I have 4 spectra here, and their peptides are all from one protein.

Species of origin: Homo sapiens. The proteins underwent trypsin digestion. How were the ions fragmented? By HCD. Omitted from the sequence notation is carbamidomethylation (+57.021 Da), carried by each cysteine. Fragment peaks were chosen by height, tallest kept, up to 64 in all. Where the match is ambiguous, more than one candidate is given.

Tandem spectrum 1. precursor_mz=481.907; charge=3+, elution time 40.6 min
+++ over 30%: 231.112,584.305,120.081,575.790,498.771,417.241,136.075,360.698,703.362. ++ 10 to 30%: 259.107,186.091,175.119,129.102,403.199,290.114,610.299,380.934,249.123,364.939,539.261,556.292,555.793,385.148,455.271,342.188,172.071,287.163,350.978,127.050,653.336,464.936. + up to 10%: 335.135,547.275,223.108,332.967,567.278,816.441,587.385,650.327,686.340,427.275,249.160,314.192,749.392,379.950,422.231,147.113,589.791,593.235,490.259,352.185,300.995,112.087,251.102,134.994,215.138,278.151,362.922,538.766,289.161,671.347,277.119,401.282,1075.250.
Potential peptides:
1) EFGNYLFRQNR | 99%
Peak identities: 175.12 = y1; 289.16 = y2; 287.16 = y4 2+; 360.70 = y5 2+; 417.24 = y6 2+; 498.77 = y7 2+; 555.79 = y8 2+; 584.31 = y9 2+; 277.12 = b2; 556.29 = y4-NH3; 703.36 = y5-NH3; 352.19 = y5-NH3 2+; 816.44 = y6-NH3; 490.26 = y7-NH3 2+; 547.28 = y8-NH3 2+; 575.79 = y9-NH3 2+; 259.11 = b2-H2O; 593.24 = b5-H2O; 249.12 = a2; 172.07 = int(GN); 335.14 = int(GNY); 112.09 = immonium R-NH3; 120.08 = immonium F; 136.08 = immonium Y

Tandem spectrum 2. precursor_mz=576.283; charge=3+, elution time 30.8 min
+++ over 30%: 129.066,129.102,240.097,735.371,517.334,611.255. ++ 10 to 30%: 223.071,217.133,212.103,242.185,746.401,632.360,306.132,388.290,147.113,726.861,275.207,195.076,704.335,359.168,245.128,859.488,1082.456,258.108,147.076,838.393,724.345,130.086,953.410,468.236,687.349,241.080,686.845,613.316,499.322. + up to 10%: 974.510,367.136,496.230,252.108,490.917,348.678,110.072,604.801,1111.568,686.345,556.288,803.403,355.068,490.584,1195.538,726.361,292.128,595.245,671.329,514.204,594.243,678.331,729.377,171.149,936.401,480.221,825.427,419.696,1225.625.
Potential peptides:
1) EQPFNHDINN[Deamidated]ELKK | 99%
Peak identities: 147.11 = y1; 275.21 = y2; 388.29 = y3; 517.33 = y4; 632.36 = y5; 746.40 = y6; 859.49 = y7; 974.51 = y8; 1111.57 = y9; 556.29 = y9 2+; 1225.63 = y10; 613.32 = y10 2+; 686.85 = y11 2+; 735.37 = y12 2+; 490.58 = y12 3+; 258.11 = b2; 129.10 = y1-H2O; 130.09 = y1-NH3; 499.32 = y4-H2O; 729.38 = y6-NH3; 604.80 = y10-NH3 2+; 678.33 = y11-NH3 2+; 726.36 = y12-H2O 2+; 726.86 = y12-NH3 2+; 240.10 = b2-H2O; 241.08 = b2-NH3; 217.13 = int(PF-CO); 242.19 = int(LK); 245.13 = int(PF); 252.11 = int(NH); 359.17 = int(PFN); 367.14 = int(NHD); 480.22 = int(NHDI); 496.23 = int(PFNH); 514.20 = int(FNHD); 611.26 = int(PFNHD); 724.35 = int(PFNHDI); 110.07 = immonium H; 490.92 = y12 3+ isotope; 687.35 = y11 2+ isotope

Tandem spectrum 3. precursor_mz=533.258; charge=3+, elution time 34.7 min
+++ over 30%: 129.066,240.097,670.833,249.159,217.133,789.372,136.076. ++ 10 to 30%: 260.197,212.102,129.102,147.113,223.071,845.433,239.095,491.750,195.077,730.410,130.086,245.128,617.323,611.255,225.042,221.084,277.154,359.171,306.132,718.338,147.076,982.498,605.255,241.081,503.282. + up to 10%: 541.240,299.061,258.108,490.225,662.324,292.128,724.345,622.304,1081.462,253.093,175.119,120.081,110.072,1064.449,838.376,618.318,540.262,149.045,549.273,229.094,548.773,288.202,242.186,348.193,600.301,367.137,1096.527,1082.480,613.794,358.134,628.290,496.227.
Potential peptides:
1) EQPFNHDINNELK | 99%
Peak identities: 147.11 = y1; 260.20 = y2; 503.28 = y4; 617.32 = y5; 730.41 = y6; 845.43 = y7; 982.50 = y8; 491.75 = y8 2+; 1096.53 = y9; 548.77 = y9 2+; 622.30 = y10 2+; 670.83 = y11 2+; 258.11 = b2; 129.10 = y1-H2O; 130.09 = y1-NH3; 242.19 = y2-H2O; 600.30 = y5-NH3; 540.26 = y9-NH3 2+; 613.79 = y10-NH3 2+; 662.32 = y11-NH3 2+; 240.10 = b2-H2O; 241.08 = b2-NH3; 358.13 = int(NNE); 359.17 = int(PFN); 367.14 = int(NHD); 496.23 = int(PFNH); 611.26 = int(PFNHD); 724.35 = int(PFNHDI); 110.07 = immonium H; 120.08 = immonium F; 549.27 = y9 2+ isotope

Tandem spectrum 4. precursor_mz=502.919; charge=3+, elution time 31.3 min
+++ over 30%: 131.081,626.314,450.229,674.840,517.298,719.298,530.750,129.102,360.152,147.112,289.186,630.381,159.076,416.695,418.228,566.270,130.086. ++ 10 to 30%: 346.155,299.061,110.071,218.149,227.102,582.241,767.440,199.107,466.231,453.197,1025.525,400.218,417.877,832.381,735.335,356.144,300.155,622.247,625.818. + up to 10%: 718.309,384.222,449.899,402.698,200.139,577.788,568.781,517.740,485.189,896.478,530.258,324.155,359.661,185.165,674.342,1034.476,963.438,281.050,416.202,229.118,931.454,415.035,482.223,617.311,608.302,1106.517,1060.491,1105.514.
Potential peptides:
1) SAPPEEQ[Deamidated]HLVEAAK | 99%
Peak identities: 147.11 = y1; 218.15 = y2; 289.19 = y3; 418.23 = y4; 517.30 = y5; 630.38 = y6; 767.44 = y7; 384.22 = y7 2+; 896.48 = y8; 1025.53 = y9; 577.79 = y10 2+; 626.31 = y11 2+; 417.88 = y11 3+; 674.84 = y12 2+; 450.23 = y12 3+; 159.08 = b2; 482.22 = b5; 129.10 = y1-H2O; 130.09 = y1-NH3; 200.14 = y2-H2O; 400.22 = y4-H2O; 568.78 = y10-H2O 2+; 617.31 = y11-H2O 2+; 131.08 = a2; 199.11 = int(PE-CO); 227.10 = int(PE); 229.12 = int(VE); 300.16 = int(VEA); 324.16 = int(PPE); 356.14 = int(PEE); 453.20 = int(PPEE); 485.19 = int(PEEQ[Deamidated]); 582.24 = int(PPEEQ[Deamidated]); 622.25 = int(PEEQ[Deamidated]H); 719.30 = int(PPEEQ[Deamidated]H); 110.07 = immonium H

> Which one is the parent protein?
Inactive peptidyl-prolyl cis-trans isomerase FKBP6 (FKBP6, O75344).

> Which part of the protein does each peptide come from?
EFGNYLFRQNR (176-186), SAPPEEQHLVEAAK (205-218), EQPFNHDINNELK (282-294), EQPFNHDINNELKK (282-295).

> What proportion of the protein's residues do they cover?
In residues: 39 of 327, or 12%.